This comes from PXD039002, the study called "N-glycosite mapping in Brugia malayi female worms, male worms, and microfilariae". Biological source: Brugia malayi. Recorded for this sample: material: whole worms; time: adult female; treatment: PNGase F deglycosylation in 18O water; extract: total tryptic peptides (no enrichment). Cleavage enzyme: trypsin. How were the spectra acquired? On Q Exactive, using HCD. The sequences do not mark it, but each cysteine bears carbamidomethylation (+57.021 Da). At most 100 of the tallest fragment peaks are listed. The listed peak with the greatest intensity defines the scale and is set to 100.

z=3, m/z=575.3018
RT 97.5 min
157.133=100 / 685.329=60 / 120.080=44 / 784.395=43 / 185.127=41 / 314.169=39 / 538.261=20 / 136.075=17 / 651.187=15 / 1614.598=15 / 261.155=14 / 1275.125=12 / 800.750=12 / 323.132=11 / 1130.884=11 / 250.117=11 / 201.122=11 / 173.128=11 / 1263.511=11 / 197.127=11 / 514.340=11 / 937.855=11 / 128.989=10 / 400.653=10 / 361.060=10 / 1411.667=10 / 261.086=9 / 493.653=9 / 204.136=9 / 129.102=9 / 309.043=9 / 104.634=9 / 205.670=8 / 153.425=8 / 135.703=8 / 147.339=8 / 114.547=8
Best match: AIEIDPTSIVFYNNK (confidence 90%)
Molecular formula: C79H122N18O25
Calculated monoisotopic mass: 1722.8829 Da
Cleavages seen: 6 of 14
From protein: Stress-induced-phosphoprotein 1 (bma-sti-1, A0A0J9Y4X1)
Position in protein: 30-44
Taxon: Brugia malayi
Precursor neutral mass: 1722.884 Da
Annotation:
| m/z | ion |
|---|---|
| 120.080 | imm F |
| 129.102 | y1-18 |
| 136.075 | imm Y |
| 157.133 | a2 |
| 173.128 | internal SI-28 |
| 185.127 | b2 |
| 201.122 | internal SI |
| 261.155 | y2 |
| 314.169 | b3 |
| 538.261 | y4 |
| 685.329 | y5 |
| 784.395 | y6 |